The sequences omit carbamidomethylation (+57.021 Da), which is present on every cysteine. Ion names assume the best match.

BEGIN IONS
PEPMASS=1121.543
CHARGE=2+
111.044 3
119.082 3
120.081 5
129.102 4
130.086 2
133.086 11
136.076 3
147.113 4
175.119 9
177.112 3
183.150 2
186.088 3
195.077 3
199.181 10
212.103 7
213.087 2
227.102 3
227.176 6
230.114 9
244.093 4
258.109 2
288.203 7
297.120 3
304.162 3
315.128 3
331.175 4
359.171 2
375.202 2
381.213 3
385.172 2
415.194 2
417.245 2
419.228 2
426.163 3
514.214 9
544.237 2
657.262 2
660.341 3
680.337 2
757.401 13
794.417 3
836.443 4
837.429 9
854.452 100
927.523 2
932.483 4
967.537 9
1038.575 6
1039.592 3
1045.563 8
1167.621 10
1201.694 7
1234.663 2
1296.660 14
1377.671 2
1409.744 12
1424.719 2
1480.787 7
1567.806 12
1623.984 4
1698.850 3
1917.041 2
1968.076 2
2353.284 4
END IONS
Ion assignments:
175.119 y1
186.088 internal QG
212.103 b2-H2O
213.087 b2-NH3
230.114 b2
258.109 internal QE
288.203 y2
297.120 internal GQE-H2O
315.128 internal GQE
415.194 b4
417.245 y3
544.237 b5
657.262 b6-H2O
660.341 y5
680.337 internal PPGWEI
757.401 y6
836.443 y7-H2O
837.429 y7-NH3
854.452 y7
967.537 y8
1038.575 y9
1167.621 y10
1296.660 y11
1409.744 y12
1480.787 y13
1567.806 y14
1698.850 y15
Likeliest peptide: TQGQEMSALEEALPPGWEIR (0.99)
Modifications: none
Elemental formula: C97H152N26O33S
Theoretical neutral mass: 2241.0736 Da
Matched intensity: 65%
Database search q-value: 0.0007
Protein's organism: Spodoptera frugiperda
Precursor neutral mass: 2241.071 Da

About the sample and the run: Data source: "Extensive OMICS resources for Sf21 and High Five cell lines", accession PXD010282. Species listed for the study: Spodoptera frugiperda and Trichoplusia ni. Recorded for this sample: strain: Sf21; material: cells; extract: tryptic peptides, high pH reversed-phase prefractionated; method: MaxQuant Andromeda peak list, HCD FTMS. Proteins were digested with trypsin. Where isotope peaks gave a fragment's charge, it was converted to its singly charged m/z.